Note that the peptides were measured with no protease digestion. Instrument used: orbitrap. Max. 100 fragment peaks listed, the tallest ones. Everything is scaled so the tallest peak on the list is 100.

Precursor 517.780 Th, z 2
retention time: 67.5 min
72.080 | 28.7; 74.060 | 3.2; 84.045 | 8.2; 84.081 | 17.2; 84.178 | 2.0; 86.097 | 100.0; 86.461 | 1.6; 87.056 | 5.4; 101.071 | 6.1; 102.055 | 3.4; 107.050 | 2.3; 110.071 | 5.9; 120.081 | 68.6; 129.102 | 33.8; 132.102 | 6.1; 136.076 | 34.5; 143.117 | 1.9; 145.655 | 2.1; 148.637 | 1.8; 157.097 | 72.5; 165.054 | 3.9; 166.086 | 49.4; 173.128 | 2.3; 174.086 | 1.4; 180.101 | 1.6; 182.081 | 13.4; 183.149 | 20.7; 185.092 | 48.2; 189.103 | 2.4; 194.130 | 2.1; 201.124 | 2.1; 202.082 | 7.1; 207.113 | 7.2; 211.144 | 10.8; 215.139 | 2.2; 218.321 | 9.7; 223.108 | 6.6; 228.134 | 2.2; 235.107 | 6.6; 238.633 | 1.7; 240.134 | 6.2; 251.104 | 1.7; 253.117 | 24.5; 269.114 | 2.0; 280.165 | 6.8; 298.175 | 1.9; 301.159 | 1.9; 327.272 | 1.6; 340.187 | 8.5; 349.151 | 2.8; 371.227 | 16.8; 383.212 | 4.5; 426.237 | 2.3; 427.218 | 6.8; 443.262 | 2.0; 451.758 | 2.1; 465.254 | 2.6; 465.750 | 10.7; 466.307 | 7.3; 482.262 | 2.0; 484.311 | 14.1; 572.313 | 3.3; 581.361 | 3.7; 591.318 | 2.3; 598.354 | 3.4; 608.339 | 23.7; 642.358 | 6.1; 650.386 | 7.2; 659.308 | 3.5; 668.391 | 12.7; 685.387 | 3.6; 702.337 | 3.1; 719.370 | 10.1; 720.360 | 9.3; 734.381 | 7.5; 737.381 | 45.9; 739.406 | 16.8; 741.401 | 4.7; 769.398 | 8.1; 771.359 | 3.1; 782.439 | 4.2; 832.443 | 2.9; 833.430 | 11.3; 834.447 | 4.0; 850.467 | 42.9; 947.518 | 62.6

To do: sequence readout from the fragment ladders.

At charge 2+, a precursor m/z of 517.780 gives a neutral mass of 1033.545 Da.

y series, C-terminal residue first, counted from water plus a proton (19.018):
y1 166.086: +147.068 = F
y2 253.117: +87.031 = S
y 608.339: +355.222 = a gap, left open
y 737.381: +129.042 = E
y 850.467: +113.086 = L/I
y 947.518: +97.051 = P
Taking the last y ion from MH+ leaves 87.03 = S

Reading from the N-terminal end, the b series starts at a proton (1.007):
b2 185.092: +184.085 = a gap that may be P + S (this step gives no order)
b3 298.175: +113.083 = L/I
b4 427.218: +129.043 = E
b6 668.391: +241.173 = a gap that may be K + L/I (this step gives no order)
b7 782.439: +114.048 = N
Subtracting water and the last b ion from MH+: 234.10 = a gap that may be A + Y, or F + S, or H + P (this step gives no order)

Partial sequence: SPLE[241.173 Da]NSF. Leu and Ile weigh the same, so both are written L.

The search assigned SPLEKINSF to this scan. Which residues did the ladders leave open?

241.173: KI, 241.179 by calculation
Whole peptide: calculated 1033.544 Da, measured 1033.545.

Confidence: 99%
Fragment assignments:
y1 166.086
y2 253.117
y5 608.339
y6 737.381
y7 850.467
y8 947.518
b2 185.092
b3 298.175
b4 427.218
b6 668.391
b7 782.439
y2-18 235.107
y3-18 349.151
y5-17 591.318
y6-18 719.370
y6-17 720.360
y8-18^2+ 465.254
y8-17^2+ 465.750
b3-18 280.165
b6-18 650.386
b7-17^2+ 383.212
b8-18^2+ 426.237
a2 157.097
NS-28 internal 174.086
PL-28 internal 183.149
NS internal 202.082
PL internal 211.144
IN internal 228.134
PLE internal 340.187
LEK internal 371.227
KINS internal 443.262
LEKI internal 484.311
PLEKI internal 581.361
Imm-E-18 84.045
Imm-K-17 84.081
Imm-L/I 86.097
Imm-N 87.056
Imm-E 102.055
Imm-F 120.081